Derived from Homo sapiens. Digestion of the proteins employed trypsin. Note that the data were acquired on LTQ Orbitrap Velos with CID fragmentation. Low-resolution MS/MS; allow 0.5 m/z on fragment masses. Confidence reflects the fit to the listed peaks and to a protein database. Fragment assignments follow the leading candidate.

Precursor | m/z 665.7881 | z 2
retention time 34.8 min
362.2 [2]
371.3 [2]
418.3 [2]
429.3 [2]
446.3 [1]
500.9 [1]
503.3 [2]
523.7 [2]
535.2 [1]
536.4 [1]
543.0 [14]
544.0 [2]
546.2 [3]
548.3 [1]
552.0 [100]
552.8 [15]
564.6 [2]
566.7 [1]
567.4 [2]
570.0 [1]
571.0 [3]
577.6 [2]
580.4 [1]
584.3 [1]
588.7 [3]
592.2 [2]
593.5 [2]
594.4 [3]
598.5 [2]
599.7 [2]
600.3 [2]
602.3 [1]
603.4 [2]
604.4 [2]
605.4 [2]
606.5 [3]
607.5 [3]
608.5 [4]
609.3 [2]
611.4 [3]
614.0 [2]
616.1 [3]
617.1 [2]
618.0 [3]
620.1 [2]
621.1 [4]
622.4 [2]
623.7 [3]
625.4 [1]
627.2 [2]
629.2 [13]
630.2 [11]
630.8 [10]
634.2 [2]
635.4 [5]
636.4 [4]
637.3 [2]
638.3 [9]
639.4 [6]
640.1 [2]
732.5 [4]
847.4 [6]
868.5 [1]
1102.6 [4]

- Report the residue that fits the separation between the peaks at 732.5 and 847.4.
  The step is 114.9; aspartate (D) has residue mass 115.0 and matches it.

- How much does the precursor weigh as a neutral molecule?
  Neutral mass = 2 × (m/z − 1.00728) = 1329.562 Da.

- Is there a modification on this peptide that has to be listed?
  The answer is yes: phosphorylation on Y10.

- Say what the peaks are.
  - y3, 546.2
- y5, 732.5
- y6, 847.4
- y8^2, 503.3
- y9, 1102.6
- y9^2, 552.0
- y10^2, 608.5
- y9-H2O^2, 543.0

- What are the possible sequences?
  DLPSADSVQY(+79.97)R (0.90)

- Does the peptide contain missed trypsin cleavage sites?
  Missed sites: 0.

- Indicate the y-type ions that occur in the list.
  y3, y5, y6, y8, y9 and y10.

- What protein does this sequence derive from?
  Nuclear pore complex protein Nup205 (NUP205, Q92621), residues 572 to 582.